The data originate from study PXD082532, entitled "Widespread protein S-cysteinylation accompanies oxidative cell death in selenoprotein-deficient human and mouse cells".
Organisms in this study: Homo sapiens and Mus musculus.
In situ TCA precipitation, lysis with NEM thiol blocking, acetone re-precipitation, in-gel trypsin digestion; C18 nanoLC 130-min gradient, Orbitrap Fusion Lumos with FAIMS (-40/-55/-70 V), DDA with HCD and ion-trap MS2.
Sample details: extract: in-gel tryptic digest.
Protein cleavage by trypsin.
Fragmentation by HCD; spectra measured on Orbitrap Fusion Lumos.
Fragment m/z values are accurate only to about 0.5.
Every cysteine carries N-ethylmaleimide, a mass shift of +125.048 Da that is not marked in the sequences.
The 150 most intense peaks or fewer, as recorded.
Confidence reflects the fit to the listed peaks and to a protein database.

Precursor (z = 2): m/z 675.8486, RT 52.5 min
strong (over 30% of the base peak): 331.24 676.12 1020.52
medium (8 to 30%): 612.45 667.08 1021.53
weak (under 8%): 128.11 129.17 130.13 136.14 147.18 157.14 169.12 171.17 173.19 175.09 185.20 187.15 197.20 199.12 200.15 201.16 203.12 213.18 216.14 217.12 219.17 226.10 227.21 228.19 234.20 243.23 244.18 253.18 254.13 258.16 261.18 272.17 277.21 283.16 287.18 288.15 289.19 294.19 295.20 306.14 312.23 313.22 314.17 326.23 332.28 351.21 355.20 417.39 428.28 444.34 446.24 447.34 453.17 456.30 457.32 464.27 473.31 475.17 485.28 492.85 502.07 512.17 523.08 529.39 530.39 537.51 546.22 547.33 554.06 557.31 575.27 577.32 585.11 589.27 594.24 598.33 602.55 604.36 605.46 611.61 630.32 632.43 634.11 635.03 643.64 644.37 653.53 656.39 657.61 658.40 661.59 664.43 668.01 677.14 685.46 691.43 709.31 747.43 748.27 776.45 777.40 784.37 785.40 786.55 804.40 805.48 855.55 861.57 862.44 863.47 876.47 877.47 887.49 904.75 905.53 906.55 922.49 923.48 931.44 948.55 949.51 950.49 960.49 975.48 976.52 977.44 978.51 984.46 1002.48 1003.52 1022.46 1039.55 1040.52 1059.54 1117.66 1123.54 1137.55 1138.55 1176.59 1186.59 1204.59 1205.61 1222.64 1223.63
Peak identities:
m/z 1020.52: b8
m/z 331.24: y3
m/z 667.08: precursor-H2O++
m/z 147.18: y1
m/z 234.20: y2
m/z 1002.48: b8-H2O
m/z 129.17: y1-H2O
m/z 905.53: b7
m/z 313.22: y3-H2O
m/z 1039.55: y9
m/z 1204.59: b10
m/z 604.36: b4
m/z 216.14: y2-H2O
m/z 312.23: b2
m/z 446.24: y4
m/z 1040.52: y9 isotope
m/z 906.55: b7 isotope
m/z 295.20: b2-NH3
m/z 747.43: y7
m/z 804.40: b6
m/z 876.47: y8
m/z 1205.61: b10 isotope
m/z 128.11: a1
m/z 428.28: y4-H2O
m/z 605.46: b4 isotope
m/z 887.49: b7-H2O
m/z 691.43: b5
m/z 1176.59: a10
m/z 805.48: b6 isotope
m/z 748.27: y7 isotope
Candidate: (ac)-IRYESLTDPSK [moderate, 65%]
Precursor neutral mass: 1349.683 Da